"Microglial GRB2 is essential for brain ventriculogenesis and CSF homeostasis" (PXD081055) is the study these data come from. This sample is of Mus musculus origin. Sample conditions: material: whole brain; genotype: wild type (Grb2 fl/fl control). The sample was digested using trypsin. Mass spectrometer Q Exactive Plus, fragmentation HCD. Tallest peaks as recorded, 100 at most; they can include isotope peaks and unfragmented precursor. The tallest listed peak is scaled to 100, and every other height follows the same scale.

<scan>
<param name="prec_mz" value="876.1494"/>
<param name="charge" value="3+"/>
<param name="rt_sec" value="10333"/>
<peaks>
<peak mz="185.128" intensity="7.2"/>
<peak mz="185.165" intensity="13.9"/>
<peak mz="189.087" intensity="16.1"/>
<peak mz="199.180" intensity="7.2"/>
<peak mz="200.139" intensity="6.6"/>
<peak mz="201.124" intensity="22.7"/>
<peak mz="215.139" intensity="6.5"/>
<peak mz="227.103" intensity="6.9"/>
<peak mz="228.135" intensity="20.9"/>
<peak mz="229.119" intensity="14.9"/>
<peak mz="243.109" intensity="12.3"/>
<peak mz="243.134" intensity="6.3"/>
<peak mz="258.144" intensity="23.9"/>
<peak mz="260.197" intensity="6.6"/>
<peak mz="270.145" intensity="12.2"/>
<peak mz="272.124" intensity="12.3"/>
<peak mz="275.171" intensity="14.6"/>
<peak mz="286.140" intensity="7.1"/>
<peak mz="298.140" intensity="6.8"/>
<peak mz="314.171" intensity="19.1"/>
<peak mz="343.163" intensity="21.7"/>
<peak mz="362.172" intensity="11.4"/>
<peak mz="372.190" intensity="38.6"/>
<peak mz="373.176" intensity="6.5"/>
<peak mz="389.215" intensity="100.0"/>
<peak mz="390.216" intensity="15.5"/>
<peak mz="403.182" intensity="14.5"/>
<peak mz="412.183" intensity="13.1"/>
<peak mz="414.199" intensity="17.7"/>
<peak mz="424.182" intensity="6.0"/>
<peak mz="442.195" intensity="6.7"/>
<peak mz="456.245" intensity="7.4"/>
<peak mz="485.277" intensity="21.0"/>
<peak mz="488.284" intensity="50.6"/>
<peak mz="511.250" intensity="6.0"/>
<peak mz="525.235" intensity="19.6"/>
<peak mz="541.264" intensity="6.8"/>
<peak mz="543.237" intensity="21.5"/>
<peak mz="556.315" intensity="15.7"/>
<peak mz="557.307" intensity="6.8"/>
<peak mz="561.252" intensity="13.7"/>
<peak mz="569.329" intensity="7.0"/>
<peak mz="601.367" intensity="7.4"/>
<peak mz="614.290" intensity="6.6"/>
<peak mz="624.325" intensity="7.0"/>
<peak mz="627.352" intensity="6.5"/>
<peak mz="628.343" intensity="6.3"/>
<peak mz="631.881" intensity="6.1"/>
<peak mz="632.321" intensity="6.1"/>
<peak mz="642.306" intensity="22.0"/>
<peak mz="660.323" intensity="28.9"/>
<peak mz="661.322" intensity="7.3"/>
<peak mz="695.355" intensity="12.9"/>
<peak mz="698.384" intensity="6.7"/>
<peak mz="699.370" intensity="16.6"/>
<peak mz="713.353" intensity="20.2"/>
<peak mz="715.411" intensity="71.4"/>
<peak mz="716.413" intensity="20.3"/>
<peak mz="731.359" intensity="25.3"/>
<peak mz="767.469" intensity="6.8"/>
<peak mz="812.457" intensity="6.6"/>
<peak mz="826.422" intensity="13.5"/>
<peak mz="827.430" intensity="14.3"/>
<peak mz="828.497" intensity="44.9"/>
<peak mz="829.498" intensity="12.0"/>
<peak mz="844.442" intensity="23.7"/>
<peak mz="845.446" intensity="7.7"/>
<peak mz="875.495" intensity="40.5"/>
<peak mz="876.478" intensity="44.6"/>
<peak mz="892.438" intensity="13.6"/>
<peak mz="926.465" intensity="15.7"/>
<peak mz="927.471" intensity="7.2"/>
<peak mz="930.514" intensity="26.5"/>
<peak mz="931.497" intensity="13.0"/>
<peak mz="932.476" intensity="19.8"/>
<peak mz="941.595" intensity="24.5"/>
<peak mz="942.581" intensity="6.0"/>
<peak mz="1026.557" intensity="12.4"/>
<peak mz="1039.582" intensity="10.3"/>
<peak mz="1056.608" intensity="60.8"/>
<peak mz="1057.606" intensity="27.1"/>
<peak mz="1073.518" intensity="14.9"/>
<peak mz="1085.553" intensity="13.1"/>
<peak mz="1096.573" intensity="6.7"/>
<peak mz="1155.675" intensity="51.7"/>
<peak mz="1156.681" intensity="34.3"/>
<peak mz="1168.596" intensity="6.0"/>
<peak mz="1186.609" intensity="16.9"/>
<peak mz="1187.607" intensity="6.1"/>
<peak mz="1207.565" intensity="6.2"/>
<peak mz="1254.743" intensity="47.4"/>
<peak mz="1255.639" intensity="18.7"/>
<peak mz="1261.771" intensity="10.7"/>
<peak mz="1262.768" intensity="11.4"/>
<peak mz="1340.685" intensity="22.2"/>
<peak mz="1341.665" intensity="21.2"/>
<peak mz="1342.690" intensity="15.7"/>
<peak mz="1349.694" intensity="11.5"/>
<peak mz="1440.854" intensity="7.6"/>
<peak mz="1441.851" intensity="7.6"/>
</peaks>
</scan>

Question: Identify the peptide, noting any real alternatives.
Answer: {"TSVDSAVAINDLSVVVDLLNIVNQK": "confident, 99%"}

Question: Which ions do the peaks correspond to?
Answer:
AI internal	185.128
b2+	189.087
IN-CO internal	200.139
LS internal	201.124
IN internal	228.135
DL internal	229.119
NQ internal	243.109
y2-NH3+	258.144
b3-H2O+	270.145
y2+	275.171
VVD internal	314.171
IND internal	343.163
y3-NH3+	372.190
y3+	389.215
y3+ M+1	390.216
b4+	403.182
AIND internal	414.199
INDL internal	456.245
y4+	488.284
b6-H2O+	543.237
b6+	561.252
y10-H2O++	569.329
y5+	601.367
b7-H2O+	642.306
b7+	660.323
b7+ M+1	661.322
y6-NH3+	698.384
b8-H2O+	713.353
y6+	715.411
y6+ M+1	716.413
b8+	731.359
y7+	828.497
y7+ M+1	829.498
b9+	844.442
b9+ M+1	845.446
y9-NH3+	1039.582
y9+	1056.608
y9+ M+1	1057.606
b11+	1073.518
y10+	1155.675
y10+ M+1	1156.681
b12-H2O+	1168.596
b12+	1186.609
b12+ M+1	1187.607
y11+	1254.743
y13+	1440.854
y13+ M+1	1441.851